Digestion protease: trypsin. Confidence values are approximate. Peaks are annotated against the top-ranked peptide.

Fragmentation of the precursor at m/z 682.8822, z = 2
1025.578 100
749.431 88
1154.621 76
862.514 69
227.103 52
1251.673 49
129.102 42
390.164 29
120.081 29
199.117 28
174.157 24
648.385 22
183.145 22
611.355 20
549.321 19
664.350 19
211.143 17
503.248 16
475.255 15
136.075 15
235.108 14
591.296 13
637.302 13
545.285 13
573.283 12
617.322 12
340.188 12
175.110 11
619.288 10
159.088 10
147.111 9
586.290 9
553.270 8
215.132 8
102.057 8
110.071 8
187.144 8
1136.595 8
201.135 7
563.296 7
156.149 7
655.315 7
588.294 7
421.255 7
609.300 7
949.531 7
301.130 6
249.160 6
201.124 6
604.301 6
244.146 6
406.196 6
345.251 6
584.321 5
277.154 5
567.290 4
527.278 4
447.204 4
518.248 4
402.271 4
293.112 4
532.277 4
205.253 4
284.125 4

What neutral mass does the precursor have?
M = (m/z − 1.00728) × 2 = 1363.750 Da.

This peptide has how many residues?
11 residues in total.

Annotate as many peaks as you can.
120.081 → immonium F
136.075 → immonium Y
201.124 → int. TV
211.143 → b2
227.103 → int. PE
249.160 → int. YL-CO
277.154 → int. YL
293.112 → int. EY
340.188 → b3
390.164 → int. PEY
406.196 → int. EYL
421.255 → y3
475.255 → a4
503.248 → b4
549.321 → y4
604.301 → int. PEYLT
648.385 → y5
749.431 → y6
862.514 → y7
1025.578 → y8
1136.595 → y9-H2O
1154.621 → y9
1251.673 → y10

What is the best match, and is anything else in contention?
LPEYLTVQFVR (confidence 0.99)

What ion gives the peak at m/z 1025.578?
The m/z 1025.578 peak is y8, meaning the last 8 residues (YLTVQFVR), charge 1+.

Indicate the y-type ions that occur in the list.
y3, y4, y5, y6, y7, y8, y9 and y10.

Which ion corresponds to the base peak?
m/z 1025.578 is due to y8, that is, the last 8 residues (YLTVQFVR), charge 1+.

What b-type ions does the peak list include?
b2, b3 and b4.